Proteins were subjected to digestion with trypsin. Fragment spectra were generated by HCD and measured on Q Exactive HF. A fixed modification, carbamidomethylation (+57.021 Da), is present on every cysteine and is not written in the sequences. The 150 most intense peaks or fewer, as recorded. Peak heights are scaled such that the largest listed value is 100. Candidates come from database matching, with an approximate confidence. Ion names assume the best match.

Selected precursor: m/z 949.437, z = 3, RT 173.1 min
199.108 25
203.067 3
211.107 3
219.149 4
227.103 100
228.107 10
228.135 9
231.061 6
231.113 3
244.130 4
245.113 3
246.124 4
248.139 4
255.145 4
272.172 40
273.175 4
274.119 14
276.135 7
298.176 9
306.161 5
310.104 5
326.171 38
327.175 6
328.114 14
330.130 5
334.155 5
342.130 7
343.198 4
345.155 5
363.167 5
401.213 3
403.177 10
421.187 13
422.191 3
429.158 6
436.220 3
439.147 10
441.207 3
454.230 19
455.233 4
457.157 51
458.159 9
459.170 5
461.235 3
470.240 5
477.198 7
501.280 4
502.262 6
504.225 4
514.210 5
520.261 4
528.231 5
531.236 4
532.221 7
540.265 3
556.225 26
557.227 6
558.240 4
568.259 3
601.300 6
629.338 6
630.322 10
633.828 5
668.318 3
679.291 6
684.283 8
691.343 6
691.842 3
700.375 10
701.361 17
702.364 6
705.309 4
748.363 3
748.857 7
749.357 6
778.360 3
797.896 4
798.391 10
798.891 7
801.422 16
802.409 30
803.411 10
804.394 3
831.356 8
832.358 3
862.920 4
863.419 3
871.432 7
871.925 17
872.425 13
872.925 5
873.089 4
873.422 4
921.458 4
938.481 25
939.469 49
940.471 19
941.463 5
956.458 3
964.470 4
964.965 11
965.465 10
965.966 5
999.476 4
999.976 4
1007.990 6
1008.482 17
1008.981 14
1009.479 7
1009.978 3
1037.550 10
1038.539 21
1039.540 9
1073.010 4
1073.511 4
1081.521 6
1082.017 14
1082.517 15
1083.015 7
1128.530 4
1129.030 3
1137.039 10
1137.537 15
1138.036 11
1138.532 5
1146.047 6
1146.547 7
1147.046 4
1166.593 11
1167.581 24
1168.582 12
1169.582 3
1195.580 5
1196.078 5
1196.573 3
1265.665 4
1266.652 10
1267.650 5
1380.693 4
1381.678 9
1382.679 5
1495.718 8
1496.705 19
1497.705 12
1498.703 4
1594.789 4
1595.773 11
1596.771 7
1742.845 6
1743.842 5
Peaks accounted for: 272.17 = y2+, 401.21 = y3+, 502.26 = y4+, 630.32 = y5+, 701.36 = y6+, 802.41 = y7+, 939.47 = y8+, 470.24 = y8++, 1038.54 = y9+, 1167.58 = y10+, 1266.65 = y11+, 633.83 = y11++, 1381.68 = y12+, 691.34 = y12++, 1496.71 = y13+, 748.86 = y13++, 1595.77 = y14+, 798.39 = y14++, 1742.85 = y15+, 871.93 = y15++, 964.97 = y16++, 1008.48 = y17++, 1082.02 = y18++, 1146.05 = y19++, 1195.58 = y20++, 231.06 = b2+, 328.11 = b3+, 457.16 = b4+, 556.23 = b5+, 684.28 = b6+, 831.36 = b7+, 255.15 = y2-NH3+, 921.46 = y8-H2O+, 461.24 = y8-H2O++, 862.92 = y15-H2O++, 956.46 = y16-NH3++, 999.48 = y17-H2O++, 1073.01 = y18-H2O++, 1137.04 = y19-H2O++, 310.10 = b3-H2O+, 439.15 = b4-H2O+, 203.07 = a2+, 528.23 = a5+, 199.11 = int PE-CO, 227.10 = int PE, 228.14 = int VQ, 246.12 = int SW-CO, 248.14 = int QF-CO, 274.12 = int SW, 276.14 = int QF, 306.16 = int WF-CO, 326.17 = int PEV, 330.13 = int VDD, 334.16 = int WF, 342.13 = int DPE, 345.16 = int QFS-H2O, 363.17 = int QFS, 403.18 = int FSW-H2O, 421.19 = int FSW, 454.23 = int PEVQ, 477.20 = int FVDD, 520.26 = int SWFV, 568.26 = int FSWF, 601.30 = int PEVQF, 228.11 = int PE isotope, 273.18 = y2+ isotope, 327.18 = int PEV isotope, 422.19 = int FSW isotope, 455.23 = int PEVQ isotope, 458.16 = b4+ isotope, 557.23 = b5+ isotope, 691.84 = y12++ isotope, 702.36 = y6+ isotope, 749.36 = y13++ isotope, 798.89 = y14++ isotope, 803.41 = y7+ isotope, 832.36 = b7+ isotope, 863.42 = y15-H2O++ isotope, 872.43 = y15++ isotope, 872.93 = y15++ 2nd isotope, 873.42 = y15++ 3rd isotope, 940.47 = y8+ isotope, 965.47 = y16++ isotope, 965.97 = y16++ 2nd isotope, 999.98 = y17-H2O++ isotope, 1008.98 = y17++ isotope, 1009.48 = y17++ 2nd isotope, 1009.98 = y17++ 3rd isotope, 1039.54 = y9+ isotope, 1073.51 = y18-H2O++ isotope, 1082.52 = y18++ isotope, 1083.02 = y18++ 2nd isotope, 1137.54 = y19-H2O++ isotope, 1138.04 = y19-H2O++ 2nd isotope, 1138.53 = y19-H2O++ 3rd isotope, 1146.55 = y19++ isotope, 1147.05 = y19++ 2nd isotope, 1168.58 = y10+ isotope, 1169.58 = y10+ 2nd isotope, 1196.08 = y20++ isotope, 1196.57 = y20++ 2nd isotope, 1267.65 = y11+ isotope, 1382.68 = y12+ isotope, 1497.71 = y13+ isotope, 1498.70 = y13+ 2nd isotope, 1596.77 = y14+ isotope, 1743.84 = y15+ isotope
Sequence: DDPEVQFSWFVDDVEVHTAQTQ[Deamidated]PR (high); DDPEVQFSWFVDDVEVHTAQ[Deamidated]TQPR (very low)
The doubt is over which residue is modified.
Modifications: deamidation on Q22
Formula: C126H180N32O44
Bonds covered: 21 of 23
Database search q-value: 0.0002
Precursor neutral mass: 2845.289 Da